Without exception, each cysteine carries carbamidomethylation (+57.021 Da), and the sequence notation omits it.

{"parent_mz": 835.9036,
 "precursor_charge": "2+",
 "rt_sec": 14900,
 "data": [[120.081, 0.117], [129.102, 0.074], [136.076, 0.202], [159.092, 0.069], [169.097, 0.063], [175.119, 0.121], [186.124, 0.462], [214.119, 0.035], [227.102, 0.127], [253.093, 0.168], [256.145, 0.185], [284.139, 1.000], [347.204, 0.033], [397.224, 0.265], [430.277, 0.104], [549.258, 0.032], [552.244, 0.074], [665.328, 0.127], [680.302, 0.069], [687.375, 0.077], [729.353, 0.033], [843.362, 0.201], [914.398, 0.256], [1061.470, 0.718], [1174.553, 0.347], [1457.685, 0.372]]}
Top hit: NVPWIFAYMSDATR
Certainty: 99%
Modifications: none | Error: +0.2 ppm | Matched intensity: 85% | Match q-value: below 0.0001 | Protein: Uncharacterized protein (PP_0021, Q88RV8) | Location: 165-178 | Neutral mass: 1669.793 Da
Explained peaks: 175.119 y1; 347.204 y3; 549.258 y5; 680.302 y6; 843.362 y7; 914.398 y8; 1061.470 y9; 1174.553 y10; 1457.685 y12; 729.353 y12++; 214.119 b2; 186.124 a2; 256.145 int PW-CO; 284.139 int PW; 397.224 int PWI; 120.081 F immonium; 136.076 Y immonium; 159.092 W immonium

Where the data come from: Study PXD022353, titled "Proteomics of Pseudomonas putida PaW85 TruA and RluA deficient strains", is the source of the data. Origin (species): Pseudomonas putida KT2440. Sample details: strain: PaW85 (KT2440 isogenic); material: whole cells; genotype: rluA deletion; medium: M9 glucose + casamino acids; time: mid-log phase. Peptides were generated by digestion with trypsin. Spectrometer: LTQ Orbitrap XL.